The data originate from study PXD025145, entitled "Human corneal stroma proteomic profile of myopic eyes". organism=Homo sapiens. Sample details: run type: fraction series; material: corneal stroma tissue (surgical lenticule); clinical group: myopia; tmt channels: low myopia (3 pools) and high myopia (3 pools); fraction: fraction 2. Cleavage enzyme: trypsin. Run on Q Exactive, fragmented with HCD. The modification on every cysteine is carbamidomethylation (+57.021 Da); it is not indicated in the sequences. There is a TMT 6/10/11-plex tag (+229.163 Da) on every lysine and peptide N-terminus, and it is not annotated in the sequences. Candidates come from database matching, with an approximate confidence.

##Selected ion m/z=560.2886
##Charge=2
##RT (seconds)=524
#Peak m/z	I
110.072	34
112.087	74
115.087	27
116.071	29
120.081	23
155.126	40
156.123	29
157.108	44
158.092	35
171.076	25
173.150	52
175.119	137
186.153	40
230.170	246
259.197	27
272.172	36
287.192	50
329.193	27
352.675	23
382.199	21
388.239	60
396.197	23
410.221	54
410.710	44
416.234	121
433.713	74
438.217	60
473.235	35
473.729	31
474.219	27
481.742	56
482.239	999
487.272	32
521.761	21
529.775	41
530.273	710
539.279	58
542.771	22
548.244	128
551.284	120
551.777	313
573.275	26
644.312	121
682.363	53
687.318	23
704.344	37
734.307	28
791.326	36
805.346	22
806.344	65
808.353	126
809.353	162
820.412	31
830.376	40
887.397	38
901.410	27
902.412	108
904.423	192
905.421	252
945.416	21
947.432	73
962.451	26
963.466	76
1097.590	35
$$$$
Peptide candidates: not identified
Precursor neutral mass: 1118.563 Da